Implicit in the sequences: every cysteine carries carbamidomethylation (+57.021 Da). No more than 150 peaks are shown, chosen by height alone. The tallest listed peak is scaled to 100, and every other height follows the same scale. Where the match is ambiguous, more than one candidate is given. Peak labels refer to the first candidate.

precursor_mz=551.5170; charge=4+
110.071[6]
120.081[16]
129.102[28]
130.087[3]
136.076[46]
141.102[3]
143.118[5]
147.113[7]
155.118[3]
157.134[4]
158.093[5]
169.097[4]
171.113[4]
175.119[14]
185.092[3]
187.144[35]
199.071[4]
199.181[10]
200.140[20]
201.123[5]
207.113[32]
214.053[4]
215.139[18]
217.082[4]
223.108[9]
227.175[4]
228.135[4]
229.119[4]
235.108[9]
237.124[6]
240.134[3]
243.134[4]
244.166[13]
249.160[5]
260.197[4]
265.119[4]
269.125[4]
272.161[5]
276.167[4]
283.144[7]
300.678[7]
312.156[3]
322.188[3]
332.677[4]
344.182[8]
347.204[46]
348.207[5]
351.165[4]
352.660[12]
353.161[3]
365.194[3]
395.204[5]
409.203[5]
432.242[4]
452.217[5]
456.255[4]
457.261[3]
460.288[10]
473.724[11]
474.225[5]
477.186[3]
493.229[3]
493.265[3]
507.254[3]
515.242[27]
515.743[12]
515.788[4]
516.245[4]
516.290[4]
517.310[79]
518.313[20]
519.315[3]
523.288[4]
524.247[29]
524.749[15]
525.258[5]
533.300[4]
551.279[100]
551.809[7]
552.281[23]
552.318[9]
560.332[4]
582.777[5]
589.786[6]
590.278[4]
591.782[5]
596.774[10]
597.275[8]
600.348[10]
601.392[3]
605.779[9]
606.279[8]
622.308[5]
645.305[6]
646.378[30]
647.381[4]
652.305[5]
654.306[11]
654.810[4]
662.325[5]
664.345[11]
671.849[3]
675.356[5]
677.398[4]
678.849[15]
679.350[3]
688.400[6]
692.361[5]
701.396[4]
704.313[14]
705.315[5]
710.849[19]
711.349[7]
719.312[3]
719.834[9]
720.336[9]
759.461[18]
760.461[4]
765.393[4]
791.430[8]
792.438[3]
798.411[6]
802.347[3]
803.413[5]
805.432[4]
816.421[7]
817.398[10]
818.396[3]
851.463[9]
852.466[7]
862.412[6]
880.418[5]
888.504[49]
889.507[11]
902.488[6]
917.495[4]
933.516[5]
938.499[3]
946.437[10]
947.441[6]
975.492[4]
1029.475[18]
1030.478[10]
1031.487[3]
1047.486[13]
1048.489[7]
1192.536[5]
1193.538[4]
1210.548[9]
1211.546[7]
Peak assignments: 175.119 y1; 276.167 y2; 347.204 y3; 460.288 y4; 517.310 y5; 664.345 y6; 332.677 y6++; 765.393 y7; 880.418 y8; 228.135 b2; 365.194 b3; 704.313 b6; 352.660 b6++; 817.398 b7; 409.203 b7++; 946.437 b8; 473.724 b8++; 1047.486 b9; 524.247 b9++; 1210.548 b10; 605.779 b10++; 662.325 b11++; 719.834 b12++; 158.093 y1-NH3; 600.348 y6-CH4SO; 300.678 y6-CH4SO++; 701.396 y7-CH4SO; 816.421 y8-CH4SO; 862.412 y8-H2O; 975.492 y9-H2O; 1029.475 b9-H2O; 515.242 b9-H2O++; 1192.536 b10-H2O; 596.774 b10-H2O++; 200.140 a2; 143.118 int(GI-CO); 171.113 int(GI); 199.071 int(DT-H2O); 201.123 int(DI-CO); 215.139 int(IE-CO); 217.082 int(DT); 229.119 int(DI); 237.124 int(TY-CO); 243.134 int(IE); 265.119 int(TY); 344.182 int(IET); 477.186 int(HSHD); 493.229 int(TYLD); 110.071 immonium H; 136.076 immonium Y; 348.207 y3 iso1; 353.161 b6++ iso1; 474.225 b8++ iso1; 515.743 b9-H2O++ iso1; 516.245 b9-H2O++ iso2; 518.313 y5 iso1; 519.315 y5 iso2; 524.749 b9++ iso1; 525.258 b9++ iso2; 597.275 b10-H2O++ iso1; 606.279 b10++ iso1; 705.315 b6 iso1; 720.336 b12++ iso1; 818.396 b7 iso1; 947.441 b8 iso1; 1030.478 b9-H2O iso1; 1031.487 b9-H2O iso2; 1048.489 b9 iso1; 1193.538 b10-H2O iso1; 1211.546 b10 iso1
Peptide: NIHSHDIETYLDTM[+15.9949]GIATR (near certain, 99%)
Chemical formula: C93H147N27O33S
Precursor error: +0.6 ppm
Order taken from the database: N1-I2, S4-D6

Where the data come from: Sample species: Borreliella burgdorferi. Sample details: run type: fraction series; strain: B31-5A4; extract: total proteome, high pH reversed-phase fractionation; fraction: fraction 5.